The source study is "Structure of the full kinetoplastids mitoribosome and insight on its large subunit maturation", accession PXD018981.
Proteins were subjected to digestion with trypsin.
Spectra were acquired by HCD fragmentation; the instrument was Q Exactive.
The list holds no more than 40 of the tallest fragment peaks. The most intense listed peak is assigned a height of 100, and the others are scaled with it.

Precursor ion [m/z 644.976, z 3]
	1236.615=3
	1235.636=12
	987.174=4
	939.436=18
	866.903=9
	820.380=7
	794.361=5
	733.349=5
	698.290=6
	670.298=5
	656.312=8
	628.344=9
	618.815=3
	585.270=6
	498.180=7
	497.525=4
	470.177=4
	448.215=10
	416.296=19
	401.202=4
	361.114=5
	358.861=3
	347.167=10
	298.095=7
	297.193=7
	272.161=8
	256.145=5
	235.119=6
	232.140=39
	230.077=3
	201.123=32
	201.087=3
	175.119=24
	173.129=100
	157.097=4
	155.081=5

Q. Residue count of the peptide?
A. 17 amino acid residues.

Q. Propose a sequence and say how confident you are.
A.
1. TVAEC[Carbamidomethyl]HPAKPWAHTN[Deamidated]GR [99%]

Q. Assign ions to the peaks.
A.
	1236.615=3 [?]
	1235.636=12 [y(11)+]
	987.174=4 [?]
	939.436=18 [y(8)+]
	866.903=9 [y(15)++]
	820.380=7 [?]
	794.361=5 [?]
	733.349=5 [?]
	698.290=6 [b(6)+]
	670.298=5 [a(6)+]
	656.312=8 [y(6)+]
	628.344=9 [?]
	618.815=3 [?]
	585.270=6 [y(5)+]
	498.180=7 [internal-AEC[Carbamidomethyl]H]
	497.525=4 [?]
	470.177=4 [?]
	448.215=10 [y(4)+]
	416.296=19 [?]
	401.202=4 [b(4)+]
	361.114=5 [?]
	358.861=3 [?]
	347.167=10 [y(3)+]
	298.095=7 [internal-C[Carbamidomethyl]H]
	297.193=7 [internal-PAK]
	272.161=8 [b(3)+]
	256.145=5 [?]
	235.119=6 [internal-HP]
	232.140=39 [y(2)+]
	230.077=3 [?]
	201.123=32 [b(2)+]
	201.087=3 [internal-AE]
	175.119=24 [y(1)+]
	173.129=100 [a(2)+]
	157.097=4 [?]
	155.081=5 [?]

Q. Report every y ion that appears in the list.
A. y1, y2, y3, y4, y5, y6, y8, y11 and y15.

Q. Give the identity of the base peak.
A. m/z 173.129 represents a(2)+, namely the first 2 residues (TV), charge 1+, minus CO.

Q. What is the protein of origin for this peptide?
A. Uncharacterized protein (LtaPh_3510900, A0A640KU04, Leishmania tarentolae), residues 510 to 526.